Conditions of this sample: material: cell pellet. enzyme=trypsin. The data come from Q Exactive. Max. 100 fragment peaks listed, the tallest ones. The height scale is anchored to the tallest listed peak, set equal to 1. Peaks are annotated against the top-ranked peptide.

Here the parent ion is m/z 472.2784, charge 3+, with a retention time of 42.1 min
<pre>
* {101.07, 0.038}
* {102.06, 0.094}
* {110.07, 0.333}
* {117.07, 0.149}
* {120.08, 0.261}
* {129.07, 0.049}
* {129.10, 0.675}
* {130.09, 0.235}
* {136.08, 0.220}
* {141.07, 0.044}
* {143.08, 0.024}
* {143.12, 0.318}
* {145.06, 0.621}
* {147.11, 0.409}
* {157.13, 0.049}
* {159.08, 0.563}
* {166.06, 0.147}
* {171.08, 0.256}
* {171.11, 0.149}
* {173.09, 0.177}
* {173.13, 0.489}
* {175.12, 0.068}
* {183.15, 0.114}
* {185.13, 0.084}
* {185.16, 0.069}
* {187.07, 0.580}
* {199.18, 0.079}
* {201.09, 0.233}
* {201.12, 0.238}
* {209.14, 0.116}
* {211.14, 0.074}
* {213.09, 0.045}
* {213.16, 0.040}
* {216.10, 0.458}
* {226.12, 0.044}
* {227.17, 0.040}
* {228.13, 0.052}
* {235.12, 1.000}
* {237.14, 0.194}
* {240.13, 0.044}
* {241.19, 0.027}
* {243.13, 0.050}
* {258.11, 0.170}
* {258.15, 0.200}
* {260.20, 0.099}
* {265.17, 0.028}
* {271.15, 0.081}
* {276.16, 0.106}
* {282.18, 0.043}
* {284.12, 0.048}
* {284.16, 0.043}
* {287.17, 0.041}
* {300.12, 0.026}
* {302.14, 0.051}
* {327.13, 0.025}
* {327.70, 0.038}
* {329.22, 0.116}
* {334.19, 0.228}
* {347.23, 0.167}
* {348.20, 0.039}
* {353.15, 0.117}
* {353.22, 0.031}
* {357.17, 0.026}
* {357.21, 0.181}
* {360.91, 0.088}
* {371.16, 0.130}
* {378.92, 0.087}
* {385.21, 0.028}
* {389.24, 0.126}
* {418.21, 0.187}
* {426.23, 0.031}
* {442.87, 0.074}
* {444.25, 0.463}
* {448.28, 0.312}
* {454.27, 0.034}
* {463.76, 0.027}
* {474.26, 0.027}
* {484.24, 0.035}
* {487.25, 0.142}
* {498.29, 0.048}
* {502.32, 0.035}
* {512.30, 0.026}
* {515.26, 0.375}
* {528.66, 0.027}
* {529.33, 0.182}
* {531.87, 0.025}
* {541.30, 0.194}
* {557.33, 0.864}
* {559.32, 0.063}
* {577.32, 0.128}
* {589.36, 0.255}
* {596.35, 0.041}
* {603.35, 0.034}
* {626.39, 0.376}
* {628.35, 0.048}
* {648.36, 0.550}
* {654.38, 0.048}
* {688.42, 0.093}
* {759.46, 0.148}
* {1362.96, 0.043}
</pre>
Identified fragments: E immonium 102.06, y1-H2O 129.10, y1-NH3 130.09, y1 147.11, a2 173.13, b2 201.12, y2 260.20, int. PIA 282.18, int. AET-H2O 284.12, int. AET 302.14, b6^2 327.70, b3 329.22, y3 347.23, int. IKD 357.21, b4 444.25, y4 448.28, int. KDIP 454.27, a5 529.33, b5 557.33, y5 577.32, a6 626.39, y6 648.36, b6 654.38
Candidates:
1. SIKDIPIAETSIK	secure
Calculated mass: 1413.8079 Da | Precursor mass error: +3.9 ppm | Intensity explained: 36% | Precursor neutral mass: 1413.813 Da | Residues the ladder does not order: S1-I2
Likely also present: DAAVSILEK [z=2] - b2 187.07, b3 258.11, y2 276.16, b4 357.17, y3 389.24, y4 502.32, y5 589.36, y7 759.46